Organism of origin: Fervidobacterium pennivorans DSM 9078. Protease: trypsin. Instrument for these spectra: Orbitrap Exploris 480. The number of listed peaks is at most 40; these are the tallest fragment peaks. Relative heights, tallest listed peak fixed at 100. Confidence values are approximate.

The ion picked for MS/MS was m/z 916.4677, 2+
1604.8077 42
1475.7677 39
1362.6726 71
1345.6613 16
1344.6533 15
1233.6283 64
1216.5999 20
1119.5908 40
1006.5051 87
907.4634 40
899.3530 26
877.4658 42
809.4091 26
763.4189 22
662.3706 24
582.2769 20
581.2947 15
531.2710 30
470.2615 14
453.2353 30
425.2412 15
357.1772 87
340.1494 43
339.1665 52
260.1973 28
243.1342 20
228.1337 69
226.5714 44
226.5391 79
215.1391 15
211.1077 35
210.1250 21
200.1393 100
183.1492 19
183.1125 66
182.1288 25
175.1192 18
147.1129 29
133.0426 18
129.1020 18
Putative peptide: QVEIENLENTSSEVIK
Assignment confidence: 99%
Close rivals: -
Chemical formula: C77H130N20O31 | Calculated monoisotopic mass: 1830.9211 Da | Precursor mass error: -0.1 ppm | Intensity explained: 76% | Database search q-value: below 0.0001 | From protein: Oligoendopeptidase, pepF/M3 family (Ferpe_1906, H9UEL2) | Protein's organism: Fervidobacterium pennivorans | Precursor neutral mass: 1830.921 Da | Residues whose order the peaks leave open: Q1-V2, S11-V14
Peak labels: 129.1020 y1-H2O, 147.1129 y1, 200.1393 a2, 210.1250 b2-H2O, 211.1077 b2-NH3, 215.1391 EI-CO internal, 228.1337 b2, 243.1342 EI internal, 260.1973 y2, 339.1665 b3-H2O, 340.1494 b3-NH3, 357.1772 b3, 453.2353 b4-NH3, 470.2615 b4, 581.2947 b5-H2O, 582.2769 b5-NH3, 662.3706 y6, 763.4189 y7, 809.4091 b7-NH3, 877.4658 y8, 907.4634 precursor-H2O++, 1006.5051 y9, 1119.5908 y10, 1216.5999 y11-NH3, 1233.6283 y11, 1345.6613 y12-NH3, 1362.6726 y12, 1475.7677 y13, 1604.8077 y14